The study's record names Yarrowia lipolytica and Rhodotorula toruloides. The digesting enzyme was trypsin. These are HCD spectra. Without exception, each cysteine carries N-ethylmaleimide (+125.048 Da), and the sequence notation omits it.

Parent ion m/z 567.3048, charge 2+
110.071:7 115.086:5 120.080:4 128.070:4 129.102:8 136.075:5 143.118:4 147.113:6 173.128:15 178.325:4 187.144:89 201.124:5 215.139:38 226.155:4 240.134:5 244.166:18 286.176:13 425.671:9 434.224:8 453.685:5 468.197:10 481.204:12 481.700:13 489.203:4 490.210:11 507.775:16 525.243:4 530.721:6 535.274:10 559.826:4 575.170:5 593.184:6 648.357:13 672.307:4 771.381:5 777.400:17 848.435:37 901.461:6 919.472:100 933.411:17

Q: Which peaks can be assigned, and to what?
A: 147.113 [y1+ +K], 434.224 [y4+ +GTE], 535.274 [y5+ +T], 648.357 [y6+ +L], 777.400 [y7+ +E], 848.435 [y8+ +A], 919.472 [y9+ +A], 215.139 [b2+ +TL], 286.176 [b3+ +A], 129.102 [y1-H2O+], 901.461 [y9-H2O+], 507.775 [y10-H2O++], 187.144 [a2+]

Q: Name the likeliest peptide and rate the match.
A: TLAAELTGTEK
ID confidence: confident, 99%

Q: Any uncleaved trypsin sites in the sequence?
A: Zero.

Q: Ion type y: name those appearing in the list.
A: y1, y4, y5, y6, y7, y8 and y9.

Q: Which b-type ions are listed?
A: b2 and b3.

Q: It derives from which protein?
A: Heat shock protein/chaperonin (Rt10032_c10g4268, A0A511KIP3, Rhodotorula toruloides), residues 545 to 555; the same sequence is also encoded elsewhere (other genes: 2).